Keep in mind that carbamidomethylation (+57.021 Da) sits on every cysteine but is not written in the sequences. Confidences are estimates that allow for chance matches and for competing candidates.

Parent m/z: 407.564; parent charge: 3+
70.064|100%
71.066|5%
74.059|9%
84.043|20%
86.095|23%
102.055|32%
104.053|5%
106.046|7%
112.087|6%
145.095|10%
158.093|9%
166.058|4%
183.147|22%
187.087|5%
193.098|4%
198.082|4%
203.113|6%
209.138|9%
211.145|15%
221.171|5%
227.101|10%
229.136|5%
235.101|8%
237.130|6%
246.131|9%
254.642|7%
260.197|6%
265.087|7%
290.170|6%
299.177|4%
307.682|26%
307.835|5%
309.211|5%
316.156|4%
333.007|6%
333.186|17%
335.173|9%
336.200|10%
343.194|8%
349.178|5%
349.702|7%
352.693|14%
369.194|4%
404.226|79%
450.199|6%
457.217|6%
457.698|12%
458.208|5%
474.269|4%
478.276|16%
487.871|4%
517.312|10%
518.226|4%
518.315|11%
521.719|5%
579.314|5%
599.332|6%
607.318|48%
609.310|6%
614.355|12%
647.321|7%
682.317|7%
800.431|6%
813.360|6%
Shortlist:
* VHVAAEPIATGR (0.99)
Mods: none
Chemical formula: C53H89N17O16
Calculated mass: 1219.6673 Da
Matched intensity: 68%
Bond coverage: 7 of 11
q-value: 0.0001
Organism: Haloferax mediterranei
What each peak is: {"imm. P": 70.06, "y4+": 404.23, "b6+": 607.32, "imm. E": 102.06, "y6++": 307.68, "imm. L/I": 86.10, "int(PI-CO)": 183.15, "imm. E-H2O": 84.04, "y3+": 333.19, "b5+": 478.28, "int(PI)": 211.15, "b7++": 352.69, "y6+": 614.36, "b3+": 336.20, "int(EP)": 227.10, "y5+": 517.31, "imm. T": 74.06, "a2+": 209.14, "y1-NH3+": 158.09, "int(IATG)": 343.19, "b2+": 237.13, "imm. R-NH3": 112.09, "imm. P isotope": 71.07, "y3-NH3+": 316.16, "y6-NH3++": 299.18}

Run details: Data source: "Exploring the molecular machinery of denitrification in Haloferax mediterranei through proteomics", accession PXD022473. Source species: Haloferax mediterranei ATCC 33500. Peptides were generated by digestion with trypsin. Ions fragmented via CID.